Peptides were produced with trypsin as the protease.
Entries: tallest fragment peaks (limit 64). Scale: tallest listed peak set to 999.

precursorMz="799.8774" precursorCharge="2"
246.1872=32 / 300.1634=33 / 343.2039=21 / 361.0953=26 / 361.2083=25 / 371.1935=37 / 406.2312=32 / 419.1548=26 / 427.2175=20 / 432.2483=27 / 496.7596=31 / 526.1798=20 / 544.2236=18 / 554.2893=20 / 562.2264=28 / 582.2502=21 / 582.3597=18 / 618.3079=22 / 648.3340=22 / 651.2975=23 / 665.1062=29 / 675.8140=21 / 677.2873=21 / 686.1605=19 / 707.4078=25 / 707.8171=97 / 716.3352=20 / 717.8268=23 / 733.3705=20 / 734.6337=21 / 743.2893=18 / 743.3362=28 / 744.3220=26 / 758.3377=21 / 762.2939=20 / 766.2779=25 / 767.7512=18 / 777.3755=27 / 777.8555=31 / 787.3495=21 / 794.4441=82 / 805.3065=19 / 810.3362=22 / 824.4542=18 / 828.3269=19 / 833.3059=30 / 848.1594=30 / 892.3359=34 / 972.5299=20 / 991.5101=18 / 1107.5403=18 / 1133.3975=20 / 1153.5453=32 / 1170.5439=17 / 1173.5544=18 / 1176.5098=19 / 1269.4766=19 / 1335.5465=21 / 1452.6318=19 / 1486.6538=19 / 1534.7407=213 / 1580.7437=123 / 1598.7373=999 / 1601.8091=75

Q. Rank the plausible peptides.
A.
* LADEDM[Oxidation]NSFKADVK | 99%

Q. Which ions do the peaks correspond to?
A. y3-H2O = 343.20, y3 = 361.21, y4 = 432.25, b5 = 544.22, y12-CH4SO++ = 675.81, b12++ = 677.29, y6 = 707.41, y12++ = 707.82, b13-H2O++ = 717.83, y13++ = 743.34, y7 = 794.44, b7 = 805.31, b8 = 892.34, y10 = 1170.54, b12-H2O = 1335.55, b13 = 1452.63, p = 1598.74

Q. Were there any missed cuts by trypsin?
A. 1, after K10.

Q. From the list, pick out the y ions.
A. y3, y4, y6, y7, y10, y12 and y13.

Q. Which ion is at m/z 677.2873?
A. The ion at m/z 677.2873 is b12++, corresponding to the first 12 residues (LADEDMNSFKAD), charge 2+.

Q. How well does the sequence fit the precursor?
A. m/z (calc) = 799.8720; error = +6.8 ppm.